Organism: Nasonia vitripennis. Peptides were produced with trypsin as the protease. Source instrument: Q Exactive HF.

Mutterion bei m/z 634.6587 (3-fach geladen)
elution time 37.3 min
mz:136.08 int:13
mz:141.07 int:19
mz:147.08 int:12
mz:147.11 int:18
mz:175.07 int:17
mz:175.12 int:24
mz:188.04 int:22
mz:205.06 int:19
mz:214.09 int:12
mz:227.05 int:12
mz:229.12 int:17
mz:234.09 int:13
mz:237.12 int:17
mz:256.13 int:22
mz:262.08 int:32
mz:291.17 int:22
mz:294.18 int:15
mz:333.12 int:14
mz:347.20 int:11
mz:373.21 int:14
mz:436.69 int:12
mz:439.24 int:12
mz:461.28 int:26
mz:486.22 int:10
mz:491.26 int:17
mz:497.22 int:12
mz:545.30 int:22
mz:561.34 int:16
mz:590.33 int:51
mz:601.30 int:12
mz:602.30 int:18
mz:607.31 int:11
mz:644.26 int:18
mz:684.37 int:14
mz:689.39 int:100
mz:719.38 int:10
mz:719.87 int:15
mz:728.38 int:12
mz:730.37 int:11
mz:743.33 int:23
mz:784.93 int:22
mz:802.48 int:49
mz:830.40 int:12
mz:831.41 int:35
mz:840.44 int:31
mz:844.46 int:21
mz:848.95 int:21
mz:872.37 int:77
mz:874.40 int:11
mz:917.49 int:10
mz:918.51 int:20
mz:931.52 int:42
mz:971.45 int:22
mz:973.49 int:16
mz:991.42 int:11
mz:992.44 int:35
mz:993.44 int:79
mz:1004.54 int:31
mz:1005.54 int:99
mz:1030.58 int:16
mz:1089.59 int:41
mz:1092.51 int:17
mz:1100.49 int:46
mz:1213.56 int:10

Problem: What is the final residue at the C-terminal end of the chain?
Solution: R (arginine).

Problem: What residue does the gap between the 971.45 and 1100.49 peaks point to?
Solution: Subtraction gives 129.04, which matches the residue mass of glutamate (E) (129.04).

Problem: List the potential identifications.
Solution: GERGDEVEVEIVETGKR
Confidence in the match: high, 99%

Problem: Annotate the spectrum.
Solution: 175.12: y1 | 436.69: b8++ | 461.28: y4 | 486.22: b9++ | 590.33: y5 | 644.26: b6 | 689.39: y6 | 743.33: b7 | 802.48: y7 | 872.37: b8 | 931.52: y8 | 971.45: b9 | 1030.58: y9 | 1100.49: b10 | 1213.56: b11

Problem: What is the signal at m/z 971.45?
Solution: Identity of m/z 971.45: b9 - the first 9 residues (GERGDEVEV), charge 1+.

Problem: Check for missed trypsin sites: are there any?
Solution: 2 left uncut: after R3 and K16.

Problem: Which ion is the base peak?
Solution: The identity of the m/z 689.39 peak is y6: the last 6 residues (VETGKR), charge 1+.